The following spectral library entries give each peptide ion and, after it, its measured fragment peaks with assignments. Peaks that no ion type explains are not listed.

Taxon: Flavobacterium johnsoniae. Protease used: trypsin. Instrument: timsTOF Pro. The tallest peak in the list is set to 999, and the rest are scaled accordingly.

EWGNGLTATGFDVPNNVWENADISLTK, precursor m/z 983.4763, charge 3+
272.159 49 internal-GLT
316.124 70 b2
448.273 123 y4
527.179 43 b5-17
588.800 63 y10^2+
638.329 74 y11^2+
657.302 367 b6
676.395 54 y6
695.364 46 y12^2+
740.335 48 b7-18
758.343 71 b7
829.388 62 b8
861.469 264 y8
930.438 43 b9
981.494 48 y17^2+
1096.046 77 y20^2+
1138.057 60 y21-17^2+
1146.572 60 y21^2+
1176.581 156 y10
1249.554 159 b12
1330.609 76 b13-18
1348.612 81 b13
1600.800 999 y14
1772.832 316 b17
2018.976 208 y18
2120.015 355 y19
Confidence: secure

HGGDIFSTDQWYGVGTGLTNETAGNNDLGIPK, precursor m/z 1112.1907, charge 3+
226.157 21 y2-18
244.165 102 y2
414.275 67 y4
432.173 20 internal-STDQ
527.350 88 y5
627.285 33 b6
642.385 28 y6
756.414 34 y7
797.363 22 b8-18
810.849 17 b15^2+
927.491 104 y9
1058.455 63 b10
1099.558 38 y11
1100.551 52 y11 M+1
1196.021 31 b23-17^2+
1228.608 45 y12
1233.049 19 b24^2+
1244.547 43 b11
1290.088 20 b25^2+
1354.645 29 y26^2+
1407.595 111 b12
1464.617 100 b13
1563.685 32 b14
1927.972 87 y20
2089.938 78 b20-17
2235.975 69 b21
2390.096 107 b23-18
3091.396 449 b30
3334.559 999 prec
Confidence: secure